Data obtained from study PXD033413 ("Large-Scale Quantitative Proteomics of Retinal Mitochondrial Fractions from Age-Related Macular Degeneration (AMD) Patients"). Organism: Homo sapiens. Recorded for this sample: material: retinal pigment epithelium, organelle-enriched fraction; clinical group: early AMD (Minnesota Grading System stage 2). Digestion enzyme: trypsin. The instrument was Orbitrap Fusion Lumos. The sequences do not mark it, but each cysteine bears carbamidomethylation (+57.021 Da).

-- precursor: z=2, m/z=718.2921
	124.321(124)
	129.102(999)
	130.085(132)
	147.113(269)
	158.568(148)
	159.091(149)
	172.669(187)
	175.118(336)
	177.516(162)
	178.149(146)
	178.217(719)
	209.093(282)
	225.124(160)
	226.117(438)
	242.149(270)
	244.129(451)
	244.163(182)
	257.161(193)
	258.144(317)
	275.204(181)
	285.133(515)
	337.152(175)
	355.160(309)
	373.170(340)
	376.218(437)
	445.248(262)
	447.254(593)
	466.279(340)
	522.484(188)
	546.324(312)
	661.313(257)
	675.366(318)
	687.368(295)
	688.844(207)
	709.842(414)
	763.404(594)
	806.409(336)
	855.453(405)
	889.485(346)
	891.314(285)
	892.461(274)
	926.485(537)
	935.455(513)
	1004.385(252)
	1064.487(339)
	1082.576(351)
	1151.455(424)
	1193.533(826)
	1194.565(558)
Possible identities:
1. FHFECHNSSDR - 90%
Matched intensity: 9%; Backbone bonds with an ion: 3 of 10; Residues whose order the peaks leave open: F1-H2, E4-D10
Peak assignments:
m/z 285.133: b2
m/z 1151.455: y9
m/z 175.118: y1
m/z 1004.385: y8
Likely also present: DKEEEMEVATQK [z=2] - y1 147.113, b2 244.129, b3 373.170, y3 376.218, y4 447.254, y5 546.324, y6 675.366, y7 806.409, y8 935.455, y9 1064.487, y10 1193.533